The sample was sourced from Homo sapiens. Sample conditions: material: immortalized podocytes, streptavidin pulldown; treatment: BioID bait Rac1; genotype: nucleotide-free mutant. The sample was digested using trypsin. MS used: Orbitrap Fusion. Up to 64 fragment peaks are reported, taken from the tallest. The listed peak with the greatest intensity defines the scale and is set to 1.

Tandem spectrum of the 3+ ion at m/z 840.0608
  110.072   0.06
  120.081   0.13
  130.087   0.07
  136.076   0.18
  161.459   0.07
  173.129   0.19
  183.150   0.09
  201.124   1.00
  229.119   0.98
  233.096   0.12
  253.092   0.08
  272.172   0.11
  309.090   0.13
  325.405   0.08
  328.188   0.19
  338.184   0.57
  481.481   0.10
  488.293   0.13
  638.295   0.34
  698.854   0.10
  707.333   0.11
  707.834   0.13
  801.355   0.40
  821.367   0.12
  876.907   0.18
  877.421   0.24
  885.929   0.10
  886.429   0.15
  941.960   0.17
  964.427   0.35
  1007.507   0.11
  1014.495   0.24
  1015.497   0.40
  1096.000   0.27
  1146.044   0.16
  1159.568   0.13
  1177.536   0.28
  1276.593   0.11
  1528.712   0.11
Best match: DLVC[+58.0055]FLQLDHVNVYYGQDYR (confidence 0.99)
Calculated mass: 2517.1635 Da
Precursor error: -1.1 ppm
Explained intensity: 76%
Cleavages seen: 13 of 19
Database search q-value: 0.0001
Protein match: Ras-associated and pleckstrin homology domains-containing protein 1 (RAPH1, Q70E73)
Taxon: Homo sapiens
Measured neutral mass: 2517.161 Da
Identified fragments: 338.184 -> y_2 +YR, 638.295 -> y_5 +GQD, 801.355 -> y_6 +Y, 964.427 -> y_7 +Y, 1177.536 -> y_9 +NV, 1276.593 -> y_10 +V, 707.333 -> y_11^2+ +H, 1528.712 -> y_12 +D, 941.960 -> y_15^2+ +LQL, 1015.497 -> y_16^2+ +F, 1096.000 -> y_17^2+ +C[+58.0055], 229.119 -> b_2 +DL, 328.188 -> b_3 +V, 877.421 -> b_7, 876.907 -> y_14-NH3^2+, 201.124 -> a_2, 253.092 -> int(DH), 309.090 -> int(C[+58.0055]F), 110.072 -> immonium H, 120.081 -> immonium F, 136.076 -> immonium Y, 707.834 -> y_11^2+ M+1